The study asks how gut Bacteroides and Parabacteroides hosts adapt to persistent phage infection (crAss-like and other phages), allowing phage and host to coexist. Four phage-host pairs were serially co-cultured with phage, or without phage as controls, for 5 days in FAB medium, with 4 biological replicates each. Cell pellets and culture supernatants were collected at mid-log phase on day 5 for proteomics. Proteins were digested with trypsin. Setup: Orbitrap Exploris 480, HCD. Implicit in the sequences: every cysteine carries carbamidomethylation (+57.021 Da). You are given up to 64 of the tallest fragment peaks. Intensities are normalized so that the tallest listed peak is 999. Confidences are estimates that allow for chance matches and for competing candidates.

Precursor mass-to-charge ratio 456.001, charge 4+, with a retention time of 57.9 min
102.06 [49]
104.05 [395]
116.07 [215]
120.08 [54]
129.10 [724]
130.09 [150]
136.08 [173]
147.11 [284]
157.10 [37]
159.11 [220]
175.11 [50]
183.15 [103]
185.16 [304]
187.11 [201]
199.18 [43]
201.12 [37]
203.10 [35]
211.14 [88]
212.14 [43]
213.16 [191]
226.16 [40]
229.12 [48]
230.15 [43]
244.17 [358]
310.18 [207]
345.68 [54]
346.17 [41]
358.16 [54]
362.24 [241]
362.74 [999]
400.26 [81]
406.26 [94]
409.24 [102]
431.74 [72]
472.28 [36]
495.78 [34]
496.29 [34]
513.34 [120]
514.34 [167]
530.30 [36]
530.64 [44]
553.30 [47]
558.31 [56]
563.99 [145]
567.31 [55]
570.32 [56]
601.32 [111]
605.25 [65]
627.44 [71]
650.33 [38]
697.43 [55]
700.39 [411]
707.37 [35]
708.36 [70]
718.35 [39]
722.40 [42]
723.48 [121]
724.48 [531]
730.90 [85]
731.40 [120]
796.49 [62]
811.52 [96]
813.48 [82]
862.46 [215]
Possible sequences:
1. MTKEDIIKPENLVYK [99%]
PTMs: none
Elemental formula: C82H137N19O25S
Theoretical neutral mass: 1819.9754 Da
Cleavages seen: 11 of 14
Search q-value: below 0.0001
Precursor neutral mass: 1819.975 Da
Order not fixed by the main ion series: E4-D5, P9-N11
Explained peaks: [(102.06, "immonium E"), (104.05, "immonium M"), (129.10, "y1-H2O"), (130.09, "y1-NH3"), (136.08, "immonium Y"), (147.11, "y1"), (310.18, "y2"), (358.16, "int(EDI)"), (409.24, "y3"), (431.74, "y7²⁺"), (495.78, "y8²⁺"), (530.30, "y13³⁺"), (530.64, "y13³⁺ isotope"), (553.30, "int(PENLV)"), (563.99, "y14³⁺"), (605.25, "b5"), (650.33, "b11²⁺"), (718.35, "b6"), (722.40, "y12-NH3²⁺"), (730.90, "y12²⁺"), (731.40, "y12²⁺ isotope"), (862.46, "y7")]